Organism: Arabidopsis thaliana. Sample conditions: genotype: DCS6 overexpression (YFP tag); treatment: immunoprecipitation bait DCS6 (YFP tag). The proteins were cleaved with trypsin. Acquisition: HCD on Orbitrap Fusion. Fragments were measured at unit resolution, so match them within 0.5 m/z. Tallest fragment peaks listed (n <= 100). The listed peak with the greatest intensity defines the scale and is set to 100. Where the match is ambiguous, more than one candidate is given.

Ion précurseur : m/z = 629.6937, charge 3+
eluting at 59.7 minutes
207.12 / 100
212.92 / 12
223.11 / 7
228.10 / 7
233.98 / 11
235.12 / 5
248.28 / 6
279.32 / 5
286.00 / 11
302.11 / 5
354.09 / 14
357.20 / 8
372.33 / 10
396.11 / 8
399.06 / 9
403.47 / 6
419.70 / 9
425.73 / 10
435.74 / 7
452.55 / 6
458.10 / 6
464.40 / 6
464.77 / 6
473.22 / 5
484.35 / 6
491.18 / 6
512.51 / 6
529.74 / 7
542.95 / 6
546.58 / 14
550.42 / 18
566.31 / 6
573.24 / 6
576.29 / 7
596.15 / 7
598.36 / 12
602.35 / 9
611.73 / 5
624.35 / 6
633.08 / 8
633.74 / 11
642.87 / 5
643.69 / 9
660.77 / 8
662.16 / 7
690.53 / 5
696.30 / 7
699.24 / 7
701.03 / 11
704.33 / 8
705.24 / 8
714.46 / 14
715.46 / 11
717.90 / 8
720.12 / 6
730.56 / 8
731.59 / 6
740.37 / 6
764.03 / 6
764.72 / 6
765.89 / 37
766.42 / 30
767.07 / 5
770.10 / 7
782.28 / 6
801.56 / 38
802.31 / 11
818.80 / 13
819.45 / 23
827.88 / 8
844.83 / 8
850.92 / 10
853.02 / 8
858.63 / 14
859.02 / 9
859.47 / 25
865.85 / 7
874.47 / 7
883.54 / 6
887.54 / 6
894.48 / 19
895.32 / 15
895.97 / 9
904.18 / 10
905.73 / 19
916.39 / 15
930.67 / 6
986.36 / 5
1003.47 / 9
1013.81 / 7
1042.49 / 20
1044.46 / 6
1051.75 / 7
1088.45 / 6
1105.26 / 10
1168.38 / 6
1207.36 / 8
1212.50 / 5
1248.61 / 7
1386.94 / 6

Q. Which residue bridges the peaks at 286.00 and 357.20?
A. The step is 71.20; alanine (A) has residue mass 71.04 and matches it.

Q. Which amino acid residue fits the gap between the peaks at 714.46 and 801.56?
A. The two peaks differ by 87.10; this matches serine (S), residue mass 87.03.

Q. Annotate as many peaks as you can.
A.
  248.28 y2
  546.58 y6
  714.46 y8
  801.56 y9
  1013.81 y11
  660.77 y14 2+
  765.89 y16 2+
  859.47 y18 2+
  894.48 y19 2+
  286.00 b3
  357.20 b4
  624.35 b7
  874.47 b9

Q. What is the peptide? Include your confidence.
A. VADAPLGLHVISPAGGLATK, probability 0.99

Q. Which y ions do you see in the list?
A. y2, y6, y8, y9, y11, y14, y16, y18 and y19.

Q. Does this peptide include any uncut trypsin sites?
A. It has none.

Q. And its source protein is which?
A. Protein STRICTOSIDINE SYNTHASE-LIKE 12 (SSL12, P94111), residues 113 to 132 (not unique: other genes encoding it, 3).

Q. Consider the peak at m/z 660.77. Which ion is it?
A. m/z 660.77 = y14 2+; the last 14 residues (GLHVISPAGGLATK), charge 2+.